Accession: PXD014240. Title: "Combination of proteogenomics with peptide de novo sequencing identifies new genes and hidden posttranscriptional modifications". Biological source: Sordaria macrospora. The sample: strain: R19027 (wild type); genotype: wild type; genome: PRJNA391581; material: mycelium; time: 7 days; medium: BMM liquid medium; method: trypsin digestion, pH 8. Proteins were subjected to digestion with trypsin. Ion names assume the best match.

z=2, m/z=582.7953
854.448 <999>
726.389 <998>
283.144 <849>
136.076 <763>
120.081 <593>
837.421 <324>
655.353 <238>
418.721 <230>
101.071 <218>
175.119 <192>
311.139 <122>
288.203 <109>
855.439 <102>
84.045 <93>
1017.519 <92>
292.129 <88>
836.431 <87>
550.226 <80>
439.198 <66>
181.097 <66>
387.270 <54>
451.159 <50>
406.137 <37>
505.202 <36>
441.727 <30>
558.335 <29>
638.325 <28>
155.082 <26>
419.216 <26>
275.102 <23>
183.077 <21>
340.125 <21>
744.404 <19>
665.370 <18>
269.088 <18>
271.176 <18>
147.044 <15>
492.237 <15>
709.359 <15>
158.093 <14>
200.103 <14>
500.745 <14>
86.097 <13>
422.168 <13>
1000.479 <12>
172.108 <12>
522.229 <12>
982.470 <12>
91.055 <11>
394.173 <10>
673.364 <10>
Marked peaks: 175.119 y1 +R; 288.203 y2 +L; 387.270 y3 +V; 558.335 y5 +GN; 655.353 y6 +D(-18.01); 726.389 y7 +A; 854.448 y8 +Q; 1017.519 y9 +Y; 311.139 b2 +FY; 439.198 b3 +Q; 158.093 y1-17; 271.176 y2-17; 638.325 y6-17; 709.359 y7-17; 836.431 y8-18; 837.421 y8-17; 418.721 y8-18^2; 419.216 y8-17^2; 1000.479 y9-17; 500.745 y9-17^2; 422.168 b3-17; 283.144 a2; 172.108 internal QA-28; 200.103 internal QA; 269.088 internal D(-18.01)GN; 292.129 internal YQ; 340.125 internal AD(-18.01)GN; 84.045 Q-17 immonium; 86.097 L/I immonium; 101.071 Q immonium; 120.081 F immonium; 136.076 Y immonium
Peptide call: FYQAD(-18.01)GNVLR
Assignment confidence: 0.90
Explained intensity: 91%
Backbone bonds with an ion: 8 of 9
Observed mass: 1163.576 Da